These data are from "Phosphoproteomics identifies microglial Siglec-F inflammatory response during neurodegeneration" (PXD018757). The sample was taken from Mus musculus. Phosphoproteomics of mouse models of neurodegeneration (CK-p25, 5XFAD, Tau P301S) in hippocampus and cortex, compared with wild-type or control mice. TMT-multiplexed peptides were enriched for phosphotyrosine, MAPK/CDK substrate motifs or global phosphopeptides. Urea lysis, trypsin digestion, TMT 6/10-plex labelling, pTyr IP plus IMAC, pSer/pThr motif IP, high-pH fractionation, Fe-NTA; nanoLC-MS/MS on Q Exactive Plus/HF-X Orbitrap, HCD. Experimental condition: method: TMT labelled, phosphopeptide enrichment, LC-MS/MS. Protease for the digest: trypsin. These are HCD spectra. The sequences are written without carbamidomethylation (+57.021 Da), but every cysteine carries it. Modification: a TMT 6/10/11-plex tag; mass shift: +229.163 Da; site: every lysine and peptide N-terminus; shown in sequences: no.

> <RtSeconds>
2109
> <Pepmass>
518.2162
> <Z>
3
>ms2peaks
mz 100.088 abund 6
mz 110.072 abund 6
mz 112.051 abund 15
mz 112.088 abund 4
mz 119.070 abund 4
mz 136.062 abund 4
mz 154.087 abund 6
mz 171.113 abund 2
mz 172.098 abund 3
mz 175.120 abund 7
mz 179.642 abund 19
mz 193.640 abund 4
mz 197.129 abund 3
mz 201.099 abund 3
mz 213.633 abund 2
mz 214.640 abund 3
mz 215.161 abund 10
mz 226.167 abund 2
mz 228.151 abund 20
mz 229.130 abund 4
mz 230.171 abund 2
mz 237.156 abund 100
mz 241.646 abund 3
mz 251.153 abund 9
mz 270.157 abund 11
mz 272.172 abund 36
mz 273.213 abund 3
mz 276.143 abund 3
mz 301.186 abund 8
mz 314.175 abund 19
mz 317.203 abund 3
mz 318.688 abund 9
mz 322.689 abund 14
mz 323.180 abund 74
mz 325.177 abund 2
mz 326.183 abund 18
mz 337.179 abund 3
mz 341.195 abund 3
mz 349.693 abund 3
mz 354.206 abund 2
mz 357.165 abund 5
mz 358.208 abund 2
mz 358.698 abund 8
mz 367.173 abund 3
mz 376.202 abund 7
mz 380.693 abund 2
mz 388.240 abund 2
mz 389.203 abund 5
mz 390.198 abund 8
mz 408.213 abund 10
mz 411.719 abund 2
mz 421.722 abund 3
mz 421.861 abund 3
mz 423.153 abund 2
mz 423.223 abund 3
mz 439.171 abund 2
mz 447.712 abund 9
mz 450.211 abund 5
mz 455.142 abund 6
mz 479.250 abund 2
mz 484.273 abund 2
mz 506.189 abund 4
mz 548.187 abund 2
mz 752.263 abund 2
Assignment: RSQWS[Phospho]CS[Phospho]PR (70%); RS[Phospho]QWSCS[Phospho]PR (30%)
From protein: Inositol polyphosphate-1-phosphatase (Inpp1, H3BK26) | Observed mass: 1551.627 Da
Peak labels (best match):
175.12: y1
272.17: y2
439.17: y3
193.64: b1 2+
237.16: b2 2+
301.19: b3 2+
341.20: y3-H3PO4
228.15: b2-H2O 2+
112.09: immonium R-NH3
230.17: cleaved tag